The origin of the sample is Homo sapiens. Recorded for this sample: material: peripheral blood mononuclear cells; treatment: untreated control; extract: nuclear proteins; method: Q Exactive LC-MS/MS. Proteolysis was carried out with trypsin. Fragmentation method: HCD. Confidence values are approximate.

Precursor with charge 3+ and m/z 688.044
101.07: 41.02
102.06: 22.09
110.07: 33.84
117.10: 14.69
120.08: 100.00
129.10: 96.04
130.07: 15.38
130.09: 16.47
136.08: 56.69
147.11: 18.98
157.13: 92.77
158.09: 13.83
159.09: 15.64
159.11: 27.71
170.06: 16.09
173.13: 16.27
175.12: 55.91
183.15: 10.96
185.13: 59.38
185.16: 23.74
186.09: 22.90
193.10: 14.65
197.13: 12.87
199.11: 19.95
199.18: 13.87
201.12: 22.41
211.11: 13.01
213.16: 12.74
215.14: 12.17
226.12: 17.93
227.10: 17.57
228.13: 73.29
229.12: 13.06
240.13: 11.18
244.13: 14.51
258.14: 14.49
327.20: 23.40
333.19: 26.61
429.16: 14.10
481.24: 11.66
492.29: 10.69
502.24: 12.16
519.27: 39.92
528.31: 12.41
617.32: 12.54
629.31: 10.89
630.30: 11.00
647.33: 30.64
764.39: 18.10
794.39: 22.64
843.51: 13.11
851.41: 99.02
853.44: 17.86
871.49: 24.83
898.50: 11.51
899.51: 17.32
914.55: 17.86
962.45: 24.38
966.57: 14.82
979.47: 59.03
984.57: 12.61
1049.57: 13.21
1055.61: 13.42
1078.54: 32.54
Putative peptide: ALLGSVKDSIVQGFQWGTR, very high
Modified residues: none; Bond coverage: 10 of 18; Neutral mass: 2061.110 Da; Order not fixed by the main ion series: A1-L2, L3-S9, G17-T18
Peaks accounted for:
- immonium Q, 101.07
- immonium F, 120.08
- a(2), 157.13
- y(1)-NH3, 158.09
- immonium W, 159.09
- int. SI-CO, 173.13
- y(1), 175.12
- b(2), 185.13
- int. IV-CO, 185.16
- int. QG, 186.09
- int. SI, 201.12
- int. IV, 213.16
- int. VQ, 228.13
- int. LGS-H2O, 240.13
- int. KD, 244.13
- int. LGS, 258.14
- y(3), 333.19
- y(8)-H2O²⁺, 481.24
- y(4)-NH3, 502.24
- y(4), 519.27
- y(5)-H2O, 629.31
- y(5)-NH3, 630.30
- y(5), 647.33
- y(6), 794.39
- y(7), 851.41
- b(9), 871.49
- y(8)-NH3, 962.45
- b(10)-H2O, 966.57
- y(8), 979.47
- b(10), 984.57
- y(9), 1078.54